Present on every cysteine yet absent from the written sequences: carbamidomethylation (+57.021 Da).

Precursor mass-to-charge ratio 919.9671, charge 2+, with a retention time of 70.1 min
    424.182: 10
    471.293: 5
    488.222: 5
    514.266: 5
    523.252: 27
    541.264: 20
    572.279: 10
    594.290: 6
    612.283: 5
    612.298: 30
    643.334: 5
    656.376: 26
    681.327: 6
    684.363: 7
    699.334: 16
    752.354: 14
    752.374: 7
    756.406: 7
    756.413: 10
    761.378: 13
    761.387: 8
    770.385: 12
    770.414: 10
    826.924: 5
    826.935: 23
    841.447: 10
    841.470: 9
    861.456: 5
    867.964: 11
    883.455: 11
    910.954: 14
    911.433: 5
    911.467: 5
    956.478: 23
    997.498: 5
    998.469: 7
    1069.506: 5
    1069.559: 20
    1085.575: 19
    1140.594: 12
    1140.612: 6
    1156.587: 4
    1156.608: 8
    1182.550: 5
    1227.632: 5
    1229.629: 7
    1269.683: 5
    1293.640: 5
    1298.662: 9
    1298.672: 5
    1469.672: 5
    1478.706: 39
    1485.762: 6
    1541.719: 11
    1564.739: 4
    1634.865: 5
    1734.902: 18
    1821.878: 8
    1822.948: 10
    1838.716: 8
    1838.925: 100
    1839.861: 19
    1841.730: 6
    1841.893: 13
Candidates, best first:
1) ADPASVASALDANPEALAR | almost certain, 99%
Modifications: none | Protein match: Holin (A0A6M4B9V0)
Labelled peaks: y6 = 656.376 | y7 = 770.414 | y8 = 841.447 | y9 = 956.478 | y10 = 1069.559 | y11 = 1140.594 | y12 = 1227.632 | y13 = 1298.672 | y17^2 = 826.935 | b6 = 541.264 | b7 = 612.298 | b8 = 699.334 | b10 = 883.455 | b11 = 998.469 | b12 = 1069.506 | y17-H2O = 1634.865 | b5-H2O = 424.182 | b6-H2O = 523.252 | b7-H2O = 594.290 | b8-H2O = 681.327 | b9-H2O = 752.354 | parent-H2O^2 = 910.954 | parent-NH3^2 = 911.467 | parent = 1838.925

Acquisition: Enzyme: trypsin. Instrument of acquisition: timsTOF HT.